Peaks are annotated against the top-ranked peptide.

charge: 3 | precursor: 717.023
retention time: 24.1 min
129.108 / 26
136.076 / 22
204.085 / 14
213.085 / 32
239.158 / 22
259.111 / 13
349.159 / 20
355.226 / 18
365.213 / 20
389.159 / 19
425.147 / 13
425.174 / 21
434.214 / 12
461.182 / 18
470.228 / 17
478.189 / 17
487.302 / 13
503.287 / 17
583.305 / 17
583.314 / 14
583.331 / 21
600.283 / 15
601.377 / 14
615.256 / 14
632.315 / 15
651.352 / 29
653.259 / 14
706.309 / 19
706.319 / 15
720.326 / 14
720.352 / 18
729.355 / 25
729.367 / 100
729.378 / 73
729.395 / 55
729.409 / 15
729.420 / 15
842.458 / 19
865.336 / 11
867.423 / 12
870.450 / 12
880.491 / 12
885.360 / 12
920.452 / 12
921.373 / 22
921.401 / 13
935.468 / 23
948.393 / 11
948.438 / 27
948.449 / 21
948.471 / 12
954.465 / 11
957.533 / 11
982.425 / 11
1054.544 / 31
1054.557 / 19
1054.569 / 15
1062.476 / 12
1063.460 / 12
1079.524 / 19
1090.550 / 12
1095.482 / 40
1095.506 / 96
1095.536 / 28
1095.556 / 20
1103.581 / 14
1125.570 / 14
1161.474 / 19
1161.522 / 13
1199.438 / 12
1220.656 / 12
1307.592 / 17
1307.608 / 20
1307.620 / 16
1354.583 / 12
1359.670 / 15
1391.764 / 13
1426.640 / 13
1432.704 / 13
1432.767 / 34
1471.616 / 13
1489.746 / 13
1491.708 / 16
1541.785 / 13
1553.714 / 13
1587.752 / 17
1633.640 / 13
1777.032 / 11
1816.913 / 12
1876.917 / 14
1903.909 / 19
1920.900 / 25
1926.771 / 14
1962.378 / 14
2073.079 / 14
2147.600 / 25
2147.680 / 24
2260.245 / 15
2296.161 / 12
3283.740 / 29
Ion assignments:
- y_4, 503.287
- y_5, 632.315
- y_6, 729.378
- y_7, 842.458
- y_9, 1054.544
- y_16, 1920.900
- b_6, 706.319
- b_8, 948.438
- b_9, 1095.506
- b_11, 1307.592
- y_16-NH3, 1903.909
ID: IDPNHEIEFPDIPEKDLQ
ID confidence: highly likely, 90%
Modified residues: none | Bond coverage: 8 of 17 | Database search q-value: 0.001 | Protein: Dual specificity protein kinase TTK (TTK, P33981) | Position in protein: 748-765 | Measured neutral mass: 2148.047 Da

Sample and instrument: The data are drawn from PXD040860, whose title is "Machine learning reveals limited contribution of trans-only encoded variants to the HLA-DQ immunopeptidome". The sample was prepared from Homo sapiens. Conditions of this sample: run type: fraction series; strain: IHW09004; material: HLA-homozygous B lymphoblastoid cells; medium: RPMI with 15% fetal bovine serum and sodium pyruvate; extract: HLA-DQ-bound peptides (SPVL3 antibody affinity eluate); fraction: RP-HPLC fraction 22. The peptides were measured without protease digestion. The spectra were recorded on TripleTOF 5600.